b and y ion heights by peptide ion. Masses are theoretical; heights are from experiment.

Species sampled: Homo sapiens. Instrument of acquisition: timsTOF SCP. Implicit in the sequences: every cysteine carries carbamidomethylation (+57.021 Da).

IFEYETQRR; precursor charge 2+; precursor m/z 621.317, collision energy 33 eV
459.279 (75) [y3], 553.266 (69) [b4], 560.326 (100) [y4],
682.308 (73) [b5], 689.369 (64) [y5], 783.356 (46) [b6],
852.432 (70) [y6], 1067.516 (69) [b8]

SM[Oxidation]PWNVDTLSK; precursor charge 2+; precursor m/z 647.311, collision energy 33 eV
234.145 (38) [y2], 235.075 (31) [b2], 347.229 (43) [y3],
448.277 (40) [y4], 518.207 (27) [b4], 563.304 (39) [y5],
662.372 (50) [y6], 731.318 (39) [b6], 776.415 (100) [y7],
962.494 (26) [y8], 1059.547 (36) [y9], 1060.477 (22) [b9],
1147.509 (8) [b10]

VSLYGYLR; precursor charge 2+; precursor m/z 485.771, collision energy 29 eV
451.266 (51) [y3], 508.288 (100) [y4], 671.351 (37) [y5],
784.435 (47) [y6], 871.467 (22) [y7]

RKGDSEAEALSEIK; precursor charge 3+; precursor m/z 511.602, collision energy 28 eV
272.646 (73) [b5++], 337.167 (5) [b6++], 372.685 (56) [b7++],
389.239 (50) [y3], 430.740 (65) [y8++], 437.207 (54) [b8++],
457.252 (45) [b4], 472.725 (64) [b9++], 476.271 (73) [y4],
529.267 (52) [b10++], 544.284 (36) [b5], 589.356 (51) [y5],
660.393 (100) [y6], 673.326 (48) [b6], 688.849 (26) [y13++],
744.363 (66) [b7], 789.435 (38) [y7], 860.472 (35) [y8],
873.406 (25) [b8], 944.443 (23) [b9], 989.515 (42) [y9]

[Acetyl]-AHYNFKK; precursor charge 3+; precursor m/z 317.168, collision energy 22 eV
251.114 (52) [b2], 275.208 (46) [y2], 414.177 (100) [b3],
422.276 (50) [y3], 528.220 (50) [b4], 536.319 (6) [y4],
699.382 (45) [y5]

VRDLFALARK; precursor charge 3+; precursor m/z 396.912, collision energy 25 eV
256.177 (39) [b2], 353.224 (50) [y6++], 371.204 (30) [b3],
374.251 (62) [y3], 484.288 (100) [b4], 487.335 (34) [y4],
558.372 (59) [y5], 631.356 (30) [b5], 702.393 (30) [b6],
705.441 (36) [y6]

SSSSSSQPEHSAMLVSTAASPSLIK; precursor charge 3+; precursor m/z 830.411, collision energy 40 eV
260.197 (31) [y2], 349.135 (52) [b4], 373.281 (21) [y3],
436.167 (40) [b5], 444.263 (49) [y9++], 523.199 (55) [b6],
557.366 (43) [y5], 586.744 (40) [b12++], 593.856 (23) [y12++],
644.398 (62) [y6], 651.258 (44) [b7], 652.265 (61) [b13++],
708.807 (45) [b14++], 715.435 (100) [y7], 758.341 (46) [b15++],
786.472 (29) [y8], 801.857 (40) [b16++], 852.381 (33) [b17++],
877.353 (21) [b9], 887.520 (38) [y9], 919.988 (33) [y18++],
974.552 (61) [y10], 984.017 (31) [y19++], 1014.412 (31) [b10],
1027.533 (33) [y20++], 1071.049 (40) [y21++], 1073.620 (20) [y11],
1101.444 (17) [b11], 1114.565 (28) [y22++], 1158.081 (20) [y23++],
1172.481 (15) [b12], 1186.704 (29) [y12], 1303.522 (22) [b13],
1416.606 (17) [b14], 1515.674 (27) [b15]

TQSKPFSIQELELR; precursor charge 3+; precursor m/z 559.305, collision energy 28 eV
230.114 (63) [b2], 530.330 (100) [y4], 659.372 (52) [y5],
723.901 (20) [y12++], 787.431 (60) [y6]

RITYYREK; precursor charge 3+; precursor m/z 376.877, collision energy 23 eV
270.192 (46) [b2], 276.155 (10) [y2], 298.164 (34) [y4++],
371.240 (45) [b3], 427.238 (26) [b6++], 430.219 (29) [y6++],
432.257 (35) [y3], 491.759 (46) [b7++], 534.303 (40) [b4],
595.320 (100) [y4], 697.367 (23) [b5], 758.383 (35) [y5],
859.431 (6) [y6]

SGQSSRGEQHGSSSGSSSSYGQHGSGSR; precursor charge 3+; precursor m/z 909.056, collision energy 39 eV
463.226 (44) [y5], 474.718 (53) [y9++], 556.247 (53) [b11++],
600.285 (38) [y6], 686.795 (61) [b14++], 758.822 (100) [b16++],
785.365 (34) [y8], 789.349 (53) [b8], 836.351 (53) [y18++],
845.854 (56) [b18++], 968.910 (6) [y20++], 970.902 (88) [b20++],
1054.466 (32) [b10], 1063.442 (58) [b22++], 1353.578 (66) [y14]

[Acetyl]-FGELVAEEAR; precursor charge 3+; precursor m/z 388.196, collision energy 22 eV
337.677 (100) [y6++], 376.150 (44) [b3], 394.219 (17) [y7++],
458.740 (58) [y8++], 487.251 (38) [y9++], 659.340 (5) [b6],
674.347 (83) [y6], 787.431 (69) [y7]

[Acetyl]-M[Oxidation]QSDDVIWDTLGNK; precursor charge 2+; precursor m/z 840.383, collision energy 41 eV
318.177 (19) [y3], 405.144 (100) [b3], 431.261 (77) [y4],
520.171 (81) [b4], 532.309 (60) [y5], 635.198 (59) [b5],
647.336 (83) [y6], 734.266 (47) [b6], 833.415 (70) [y7],
847.350 (88) [b7], 946.499 (35) [y8], 1275.622 (68) [y11]